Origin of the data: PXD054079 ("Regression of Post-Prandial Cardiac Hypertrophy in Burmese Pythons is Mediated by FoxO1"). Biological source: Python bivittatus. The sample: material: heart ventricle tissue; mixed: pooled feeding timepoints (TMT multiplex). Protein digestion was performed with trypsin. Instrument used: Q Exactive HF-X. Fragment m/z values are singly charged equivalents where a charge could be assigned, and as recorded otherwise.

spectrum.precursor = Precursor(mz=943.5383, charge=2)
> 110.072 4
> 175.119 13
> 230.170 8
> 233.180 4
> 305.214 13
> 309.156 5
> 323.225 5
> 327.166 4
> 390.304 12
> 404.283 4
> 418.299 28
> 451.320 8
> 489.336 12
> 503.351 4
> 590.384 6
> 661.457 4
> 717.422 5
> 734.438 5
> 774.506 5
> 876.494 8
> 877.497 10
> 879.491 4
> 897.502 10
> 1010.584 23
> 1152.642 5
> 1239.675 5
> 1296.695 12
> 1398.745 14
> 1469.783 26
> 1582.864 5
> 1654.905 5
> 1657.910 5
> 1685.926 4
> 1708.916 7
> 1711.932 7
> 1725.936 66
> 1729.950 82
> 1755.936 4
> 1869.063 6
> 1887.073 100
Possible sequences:
* (tmtpro)-LATGSYLPQTYLVR (99%)
Modified residues: a TMTpro tag on the N-terminus; Formula: C81[13C]7H141N19[15N]2O24; Explained intensity: 30%; Bonds covered: 8 of 13; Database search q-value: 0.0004; Residues the ladder does not order: P8-V13
Peak labels:
- b1, 418.30
- b7, 1010.58
- y1, 175.12
- cleaved tag, 305.21
- y11, 1296.70
- a1, 390.30
- b2, 489.34
- b6, 897.50
- y7, 876.49
- b3, 590.38
- internal-PQT-H2O, 309.16
- b5, 734.44
- y10, 1239.68
- y9, 1152.64
- internal-PQT, 327.17
- b6-H2O, 879.49